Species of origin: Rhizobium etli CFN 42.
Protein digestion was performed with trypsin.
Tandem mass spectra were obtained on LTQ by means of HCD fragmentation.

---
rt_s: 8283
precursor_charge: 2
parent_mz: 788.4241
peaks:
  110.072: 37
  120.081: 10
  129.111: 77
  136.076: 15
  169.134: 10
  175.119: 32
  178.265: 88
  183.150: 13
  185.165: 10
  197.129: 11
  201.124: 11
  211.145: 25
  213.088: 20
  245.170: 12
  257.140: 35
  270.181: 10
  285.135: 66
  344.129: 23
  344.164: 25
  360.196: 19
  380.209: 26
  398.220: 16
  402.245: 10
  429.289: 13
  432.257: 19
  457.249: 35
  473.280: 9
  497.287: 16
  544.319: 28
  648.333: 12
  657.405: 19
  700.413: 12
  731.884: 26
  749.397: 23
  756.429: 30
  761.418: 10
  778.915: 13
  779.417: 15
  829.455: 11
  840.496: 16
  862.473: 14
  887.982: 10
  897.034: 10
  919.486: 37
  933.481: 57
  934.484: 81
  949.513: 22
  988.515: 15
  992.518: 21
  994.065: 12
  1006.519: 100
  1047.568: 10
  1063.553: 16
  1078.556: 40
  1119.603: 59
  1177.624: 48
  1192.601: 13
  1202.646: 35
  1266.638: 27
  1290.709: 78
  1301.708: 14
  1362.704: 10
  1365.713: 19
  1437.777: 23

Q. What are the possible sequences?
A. LPVM[+15.9949]ISGTITDLSGR
Chance of being right: 0.99

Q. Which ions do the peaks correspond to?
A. y1 = 175.119, y4 = 432.257, y6 = 648.333, y7 = 761.418, y8 = 862.473, y9 = 919.486, y10 = 1006.519, y11 = 1119.603, y12 = 1266.638, y13 = 1365.713, y14^2 = 731.884, b2 = 211.145, b4 = 457.249, y10-H2O = 988.515, y12-CH4SO = 1202.646, y13-CH4SO = 1301.708, a2 = 183.150, p-CH4SO^2 = 756.429, p-H2O^2 = 779.417, PVM[+15.9949] internal = 344.164, VM[+15.9949]I internal = 360.196
Apparently also in the isolation window: HFLVETVFAGGEIR (2+, m/z 787.92): b2 = 285.135, b3 = 398.220, b4 = 497.287, y7 = 749.397, y9 = 949.513, y10 = 1078.556, y11 = 1177.624, y12 = 1290.709, y13 = 1437.777